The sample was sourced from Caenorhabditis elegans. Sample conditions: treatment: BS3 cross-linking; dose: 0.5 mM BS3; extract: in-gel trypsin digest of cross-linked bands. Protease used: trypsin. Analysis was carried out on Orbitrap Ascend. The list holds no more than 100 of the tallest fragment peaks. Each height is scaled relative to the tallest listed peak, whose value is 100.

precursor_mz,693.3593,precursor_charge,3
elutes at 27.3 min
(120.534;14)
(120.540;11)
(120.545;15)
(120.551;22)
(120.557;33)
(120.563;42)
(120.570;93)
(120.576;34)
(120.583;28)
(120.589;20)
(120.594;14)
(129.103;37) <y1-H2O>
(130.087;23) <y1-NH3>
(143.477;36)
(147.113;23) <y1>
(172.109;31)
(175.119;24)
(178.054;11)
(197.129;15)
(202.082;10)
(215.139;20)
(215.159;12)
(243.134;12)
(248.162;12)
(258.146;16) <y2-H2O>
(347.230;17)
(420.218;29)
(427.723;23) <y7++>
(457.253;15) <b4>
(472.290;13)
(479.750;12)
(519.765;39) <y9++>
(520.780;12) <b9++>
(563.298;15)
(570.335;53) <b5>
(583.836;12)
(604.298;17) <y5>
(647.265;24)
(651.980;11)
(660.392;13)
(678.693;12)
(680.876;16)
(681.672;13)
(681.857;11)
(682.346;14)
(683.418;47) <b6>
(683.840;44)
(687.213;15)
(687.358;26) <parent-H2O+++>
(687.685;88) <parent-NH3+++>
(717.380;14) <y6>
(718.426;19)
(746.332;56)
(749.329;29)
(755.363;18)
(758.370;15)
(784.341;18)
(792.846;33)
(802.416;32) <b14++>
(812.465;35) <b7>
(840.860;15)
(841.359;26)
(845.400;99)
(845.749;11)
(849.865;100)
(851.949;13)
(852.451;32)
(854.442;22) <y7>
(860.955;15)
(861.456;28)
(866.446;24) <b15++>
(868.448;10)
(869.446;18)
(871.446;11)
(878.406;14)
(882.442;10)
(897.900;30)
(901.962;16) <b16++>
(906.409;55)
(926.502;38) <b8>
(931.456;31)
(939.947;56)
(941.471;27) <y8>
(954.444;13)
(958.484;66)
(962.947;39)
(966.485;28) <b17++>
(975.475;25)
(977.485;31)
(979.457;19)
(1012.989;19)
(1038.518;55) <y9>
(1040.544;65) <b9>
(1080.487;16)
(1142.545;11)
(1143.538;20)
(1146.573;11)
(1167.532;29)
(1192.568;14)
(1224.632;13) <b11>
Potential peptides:
- RQTAIIENNPSHLEQAEK: very strong, 99%
PTMs: none | Theoretical neutral mass: 2077.0552 Da | Precursor mass error: +0.4 ppm | Bonds covered: 14 of 17 | From protein: Chromosome condensation protein dpy-27 (dpy-27, P48996) | Specificity: one end was not made by the enzyme | Stretches of unproven order: R1-A4